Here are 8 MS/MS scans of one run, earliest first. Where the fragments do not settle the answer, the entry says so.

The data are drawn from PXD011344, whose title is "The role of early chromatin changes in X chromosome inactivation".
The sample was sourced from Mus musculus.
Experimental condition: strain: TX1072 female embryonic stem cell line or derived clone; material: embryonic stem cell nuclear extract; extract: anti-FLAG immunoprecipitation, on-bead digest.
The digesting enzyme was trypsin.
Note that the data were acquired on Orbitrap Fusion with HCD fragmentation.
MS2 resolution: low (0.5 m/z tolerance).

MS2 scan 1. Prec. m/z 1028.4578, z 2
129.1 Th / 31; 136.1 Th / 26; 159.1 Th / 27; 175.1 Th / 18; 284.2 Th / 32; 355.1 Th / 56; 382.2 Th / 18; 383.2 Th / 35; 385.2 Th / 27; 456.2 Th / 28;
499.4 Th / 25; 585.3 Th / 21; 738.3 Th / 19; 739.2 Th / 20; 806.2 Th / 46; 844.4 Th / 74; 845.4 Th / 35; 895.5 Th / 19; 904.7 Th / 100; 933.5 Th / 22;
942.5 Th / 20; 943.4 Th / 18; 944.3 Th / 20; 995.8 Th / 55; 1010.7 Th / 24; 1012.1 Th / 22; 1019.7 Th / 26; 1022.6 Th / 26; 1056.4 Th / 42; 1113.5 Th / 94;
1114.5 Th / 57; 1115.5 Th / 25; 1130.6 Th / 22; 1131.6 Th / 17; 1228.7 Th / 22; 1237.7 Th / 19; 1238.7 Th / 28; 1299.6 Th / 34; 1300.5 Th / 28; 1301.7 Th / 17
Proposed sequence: GGGDSAPTLWGPDPDQNGASR with an M+1 precursor
Probability correct: 0.70
Close rivals: GGGDSAPTLWGPDPDQN[+0.9840]GASR, 0.15
Protein match: Centrosome-associated protein CEP250 (Cep250, Q60952); Observed mass: 2054.901 Da (M+1 peak)
Assignments (first sequence):
mz,ion
159.1,immonium W
175.1,y1
738.3,b9-H2O
806.2,y15²⁺
844.4,y8
845.4,y8 M+1
933.5,y18-H2O²⁺
1056.4,y10
1113.5,y11
1114.5,y11 M+1
1299.6,y12
1300.5,y12 M+1

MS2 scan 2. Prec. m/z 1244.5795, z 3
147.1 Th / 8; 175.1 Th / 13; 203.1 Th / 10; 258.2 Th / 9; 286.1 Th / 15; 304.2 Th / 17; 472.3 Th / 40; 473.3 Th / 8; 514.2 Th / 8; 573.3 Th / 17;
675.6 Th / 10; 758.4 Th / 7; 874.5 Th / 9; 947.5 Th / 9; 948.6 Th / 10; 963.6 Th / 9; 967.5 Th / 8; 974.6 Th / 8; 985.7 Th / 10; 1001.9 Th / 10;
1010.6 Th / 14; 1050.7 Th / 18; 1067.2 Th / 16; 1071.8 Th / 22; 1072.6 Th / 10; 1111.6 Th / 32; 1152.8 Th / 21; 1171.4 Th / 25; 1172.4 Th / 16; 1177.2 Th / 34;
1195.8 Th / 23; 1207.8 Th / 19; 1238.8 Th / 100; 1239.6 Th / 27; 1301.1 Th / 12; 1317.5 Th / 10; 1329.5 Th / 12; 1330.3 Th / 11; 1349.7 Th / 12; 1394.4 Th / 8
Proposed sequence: MATLDENGNQNEASRPGFAFCQPLEHNSVTPVEK with an M+1 precursor
Probability correct: 0.80
Observed mass: 3730.717 Da (M+1 peak)
Assignments:
mz,ion
147.1,y1
175.1,a2
203.1,b2
258.2,y2-H2O
286.1,b3-H2O
304.2,b3
472.3,y4
473.3,y4 M+1
514.2,b5-H2O
573.3,y5
675.6,y12²⁺
758.4,b7-NH3
1001.9,y18²⁺
1010.6,y9
1050.7,y19²⁺
1067.2,y29³⁺ or b20-H2O²⁺
1152.8,b32³⁺
1177.2,y32³⁺
1195.8,b33³⁺
1207.8,y22²⁺
1317.5,b12
1329.5,y24²⁺
1349.7,y12

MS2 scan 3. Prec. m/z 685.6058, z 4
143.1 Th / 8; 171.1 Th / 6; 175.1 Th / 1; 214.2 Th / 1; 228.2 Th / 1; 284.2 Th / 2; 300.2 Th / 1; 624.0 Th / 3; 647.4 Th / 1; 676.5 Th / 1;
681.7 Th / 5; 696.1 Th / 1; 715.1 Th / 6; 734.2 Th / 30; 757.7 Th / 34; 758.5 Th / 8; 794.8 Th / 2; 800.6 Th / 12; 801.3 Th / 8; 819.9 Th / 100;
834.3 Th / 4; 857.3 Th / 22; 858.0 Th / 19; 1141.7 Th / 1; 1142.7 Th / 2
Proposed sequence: GLLGEAGGSEAREGAEQLRAELLQER
Probability correct: 0.90
PTMs: none; Bond coverage: 6 of 25; Observed mass: 2738.394 Da; Order taken from the database: G1-L2, E5-G7, G8-E10, A11-E25
Assignments:
mz,ion
143.1,a2
171.1,b2
175.1,y1
284.2,b3
624.0,y16³⁺
715.1,y19³⁺
734.2,b16-H2O²⁺ or y20³⁺
800.6,y22³⁺
819.9,y23³⁺
857.3,y24³⁺

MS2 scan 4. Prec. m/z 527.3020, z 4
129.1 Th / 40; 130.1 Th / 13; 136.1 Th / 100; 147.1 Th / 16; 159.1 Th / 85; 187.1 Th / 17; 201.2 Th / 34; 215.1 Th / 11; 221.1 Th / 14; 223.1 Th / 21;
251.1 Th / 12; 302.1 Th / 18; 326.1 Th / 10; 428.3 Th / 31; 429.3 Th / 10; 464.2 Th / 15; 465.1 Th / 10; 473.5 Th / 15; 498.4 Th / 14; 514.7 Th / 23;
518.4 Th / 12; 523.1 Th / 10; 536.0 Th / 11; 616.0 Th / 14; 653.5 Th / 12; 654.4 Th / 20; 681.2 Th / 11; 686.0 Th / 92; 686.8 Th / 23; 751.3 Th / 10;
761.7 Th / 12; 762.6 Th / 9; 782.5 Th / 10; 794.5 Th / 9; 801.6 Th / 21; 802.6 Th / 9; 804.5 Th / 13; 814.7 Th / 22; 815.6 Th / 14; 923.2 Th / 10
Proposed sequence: TGTHLKYFSQKQDVVLIK with an M+1 precursor
Probability correct: 0.65
Observed mass: 2105.179 Da (M+1 peak)
Assignments:
mz,ion
129.1,y1-H2O
136.1,immonium Y
147.1,y1
159.1,b2
518.4,b9²⁺
536.0,y9²⁺
801.6,b7
802.6,b7 M+1
814.7,y7
815.6,y7 M+1

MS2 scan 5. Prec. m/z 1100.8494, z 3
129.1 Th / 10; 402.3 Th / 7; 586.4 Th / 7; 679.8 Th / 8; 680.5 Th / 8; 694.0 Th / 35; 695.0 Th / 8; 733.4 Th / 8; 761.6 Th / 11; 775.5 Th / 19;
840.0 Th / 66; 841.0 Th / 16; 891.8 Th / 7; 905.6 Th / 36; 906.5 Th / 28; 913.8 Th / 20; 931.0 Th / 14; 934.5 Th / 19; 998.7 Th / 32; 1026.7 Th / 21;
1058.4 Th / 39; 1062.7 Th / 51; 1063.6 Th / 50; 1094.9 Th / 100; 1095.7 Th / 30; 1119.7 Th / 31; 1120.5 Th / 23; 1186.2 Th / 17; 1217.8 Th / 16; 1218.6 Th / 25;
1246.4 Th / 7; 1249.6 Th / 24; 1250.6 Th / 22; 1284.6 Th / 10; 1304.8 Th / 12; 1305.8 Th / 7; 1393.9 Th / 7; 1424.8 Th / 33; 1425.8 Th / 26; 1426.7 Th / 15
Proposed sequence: no reliable match
Observed mass: 3299.526 Da

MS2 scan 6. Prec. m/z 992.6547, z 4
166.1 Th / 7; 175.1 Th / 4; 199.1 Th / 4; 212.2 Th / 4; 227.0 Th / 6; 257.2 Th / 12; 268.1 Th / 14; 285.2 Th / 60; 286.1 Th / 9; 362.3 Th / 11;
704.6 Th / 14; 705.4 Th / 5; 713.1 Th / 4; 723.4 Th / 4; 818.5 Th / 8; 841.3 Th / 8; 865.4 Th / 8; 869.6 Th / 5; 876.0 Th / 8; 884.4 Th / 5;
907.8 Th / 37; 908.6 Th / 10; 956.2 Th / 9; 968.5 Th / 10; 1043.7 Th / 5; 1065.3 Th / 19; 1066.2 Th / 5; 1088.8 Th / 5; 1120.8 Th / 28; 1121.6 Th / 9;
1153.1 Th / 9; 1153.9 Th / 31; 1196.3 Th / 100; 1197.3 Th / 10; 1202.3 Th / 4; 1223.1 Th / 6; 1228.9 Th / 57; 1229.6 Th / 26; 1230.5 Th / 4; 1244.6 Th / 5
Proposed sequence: FHPEPY[+79.9663]GLEDDQRSMGYDDLDYGMMSDYGTARR
Probability correct: 0.45
Close rivals: FHPEPYGLEDDQRS[+79.9663]MGYDDLDYGMMSDYGTARR, 0.20; FHPEPYGLEDDQRSMGY[+79.9663]DDLDYGMMSDYGTARR, 0.15
Observed mass: 3966.590 Da
Assignments (first sequence):
mz,ion
166.1,y2²⁺
175.1,y1
257.2,a2
268.1,b2-NH3
285.2,b2
362.3,y6²⁺
704.6,y12²⁺
723.4,y6
818.5,y14²⁺
876.0,y15²⁺
1120.8,y28³⁺
1196.3,y30³⁺
1228.9,y31³⁺
1244.6,y11

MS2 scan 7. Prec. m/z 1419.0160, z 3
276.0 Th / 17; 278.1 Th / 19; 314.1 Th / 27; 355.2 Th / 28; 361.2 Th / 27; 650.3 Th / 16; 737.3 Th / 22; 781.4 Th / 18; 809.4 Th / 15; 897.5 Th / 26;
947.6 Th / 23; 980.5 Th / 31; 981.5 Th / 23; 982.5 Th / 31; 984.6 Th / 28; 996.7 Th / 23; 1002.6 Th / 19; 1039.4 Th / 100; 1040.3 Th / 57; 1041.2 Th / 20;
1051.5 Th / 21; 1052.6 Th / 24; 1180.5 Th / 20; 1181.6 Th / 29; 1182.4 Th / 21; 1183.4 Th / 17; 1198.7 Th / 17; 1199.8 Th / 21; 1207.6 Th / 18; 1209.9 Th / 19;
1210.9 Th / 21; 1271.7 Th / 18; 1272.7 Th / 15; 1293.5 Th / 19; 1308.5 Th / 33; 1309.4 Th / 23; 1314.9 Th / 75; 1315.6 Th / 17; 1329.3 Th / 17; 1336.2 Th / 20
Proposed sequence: VDVPAADLSDQVPDTDSETRIILQGSPVVQM[+15.9949]AEDAVDGER with an M+1 precursor
Probability correct: 0.40
Observed mass: 4254.026 Da (M+1 peak)
Assignments:
mz,ion
314.1,b3
361.2,y3
650.3,b7-H2O
781.4,b8
1210.9,b12
1308.5,y24²⁺ or y37-H2O³⁺

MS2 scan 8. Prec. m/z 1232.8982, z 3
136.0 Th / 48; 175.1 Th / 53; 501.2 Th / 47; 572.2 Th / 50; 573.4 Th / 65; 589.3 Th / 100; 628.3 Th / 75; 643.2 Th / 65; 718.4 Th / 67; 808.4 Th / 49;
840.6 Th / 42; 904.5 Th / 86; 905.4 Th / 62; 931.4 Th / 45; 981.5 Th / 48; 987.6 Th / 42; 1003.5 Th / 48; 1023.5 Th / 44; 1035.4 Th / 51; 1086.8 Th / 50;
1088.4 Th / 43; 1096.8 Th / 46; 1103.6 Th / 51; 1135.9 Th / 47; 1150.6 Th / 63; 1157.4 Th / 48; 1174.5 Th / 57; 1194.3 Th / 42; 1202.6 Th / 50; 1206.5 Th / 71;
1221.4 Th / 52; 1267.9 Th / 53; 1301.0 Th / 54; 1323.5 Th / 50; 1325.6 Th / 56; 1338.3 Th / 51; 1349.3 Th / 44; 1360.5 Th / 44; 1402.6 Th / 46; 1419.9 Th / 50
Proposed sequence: HAQGGMWYGVDINNENIADNFQAFVWEPAM[+15.9949]VR with an M+1 precursor
Probability correct: 0.60
Close rivals: HAQGGMWYGVDINN[+0.9840]ENIADNFQAFVWEPAM[+15.9949]VR, 0.05; HAQGGMWYGVDIN[+0.9840]NENIADNFQAFVWEPAM[+15.9949]VR, 0.05; HAQGGMWYGVDINNEN[+0.9840]IADNFQAFVWEPAM[+15.9949]VR, 0.05
Protein match: T-complex protein 1 subunit eta (Cct7, P80313); Observed mass: 3695.673 Da (M+1 peak)
Assignments (first sequence):
mz,ion
136.0,immonium Y
175.1,y1
589.3,y5
718.4,y6
904.5,y7
905.4,y7 M+1
931.4,b8
1003.5,y8
1150.6,y9
1202.6,b11